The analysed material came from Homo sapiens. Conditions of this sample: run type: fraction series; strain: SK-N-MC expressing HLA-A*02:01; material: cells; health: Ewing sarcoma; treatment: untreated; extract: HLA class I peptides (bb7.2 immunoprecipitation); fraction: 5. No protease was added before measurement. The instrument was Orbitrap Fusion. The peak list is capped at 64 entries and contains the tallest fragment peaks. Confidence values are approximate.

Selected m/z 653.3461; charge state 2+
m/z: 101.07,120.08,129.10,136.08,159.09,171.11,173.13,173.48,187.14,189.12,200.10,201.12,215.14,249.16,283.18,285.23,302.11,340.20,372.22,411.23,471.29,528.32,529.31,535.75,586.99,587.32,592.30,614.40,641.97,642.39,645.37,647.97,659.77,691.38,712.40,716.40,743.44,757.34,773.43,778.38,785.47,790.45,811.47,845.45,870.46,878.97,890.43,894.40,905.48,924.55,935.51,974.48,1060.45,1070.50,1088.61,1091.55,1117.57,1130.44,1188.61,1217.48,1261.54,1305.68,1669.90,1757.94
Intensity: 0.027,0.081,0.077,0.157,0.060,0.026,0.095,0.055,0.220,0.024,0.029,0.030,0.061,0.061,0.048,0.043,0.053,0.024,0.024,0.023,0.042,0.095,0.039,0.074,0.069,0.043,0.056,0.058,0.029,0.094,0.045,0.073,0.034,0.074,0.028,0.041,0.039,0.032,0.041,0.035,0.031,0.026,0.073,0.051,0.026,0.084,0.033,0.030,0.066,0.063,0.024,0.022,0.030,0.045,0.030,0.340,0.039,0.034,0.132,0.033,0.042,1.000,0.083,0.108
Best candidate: TIWDVYGPGKAV - 99%
Mods: none; Precursor error: +0.9 ppm; Explained intensity: 52%; Bonds covered: 8 of 11; Source protein: Phosphatidylinositol 3-kinase catalytic subunit type 3 (PIK3C3, Q8NEB9); Taxon: Homo sapiens; Order not fixed by the main ion series: T1-I2, P8-K10
Peak assignments:
- imm(Y), 136.08
- imm(W), 159.09
- y2-H2O, 171.11
- a2, 187.14
- y2, 189.12
- b2, 215.14
- int PGK, 283.18
- int GPGK, 340.20
- y5, 471.29
- y6, 528.32
- y7, 691.38
- b6, 778.38
- y8, 790.45
- y9, 905.48
- y10, 1091.55
- b10, 1117.57
- b11, 1188.61
- precursor, 1305.68